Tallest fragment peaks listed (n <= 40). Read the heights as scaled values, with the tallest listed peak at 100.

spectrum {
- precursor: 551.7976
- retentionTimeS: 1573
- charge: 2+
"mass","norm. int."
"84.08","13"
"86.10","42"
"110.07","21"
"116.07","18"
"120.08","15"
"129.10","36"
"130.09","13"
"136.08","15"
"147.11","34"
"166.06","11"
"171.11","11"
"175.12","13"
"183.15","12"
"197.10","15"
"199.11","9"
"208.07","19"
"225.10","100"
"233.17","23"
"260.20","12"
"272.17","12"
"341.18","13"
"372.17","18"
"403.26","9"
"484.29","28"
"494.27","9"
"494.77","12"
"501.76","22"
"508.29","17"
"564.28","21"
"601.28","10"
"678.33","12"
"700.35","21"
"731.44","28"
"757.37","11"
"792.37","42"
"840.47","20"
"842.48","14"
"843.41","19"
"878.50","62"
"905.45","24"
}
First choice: SHFTQVE(+14.02)IK (0.90)
Modifications: methylation on E7
Chemical formula: C50H79N13O15
Intensity explained: 57%
Source protein: Large ribosomal subunit protein bL21 (rplU, A0A0T7ANU1)
Taxon: Prevotella intermedia
Stretches of unproven order: T4-Q5
Identified fragments: y1 147.11, y2 260.20, y3 403.26, y6 731.44, y7 878.50, y8 2+ 508.29, b2 225.10, b3 372.17, b5 601.28, b6 700.35, b7 843.41, y1-H2O 129.10, y1-NH3 130.09, a2 197.10, Imm-K-NH3 84.08, Imm-L/I 86.10, Imm-H 110.07, Imm-F 120.08

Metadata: Organism of origin: Prevotella intermedia ATCC 25611 = DSM 20706. Recorded for this sample: strain: ATCC 25611. Peptides were generated by digestion with trypsin. Which instrument? Orbitrap Fusion Lumos.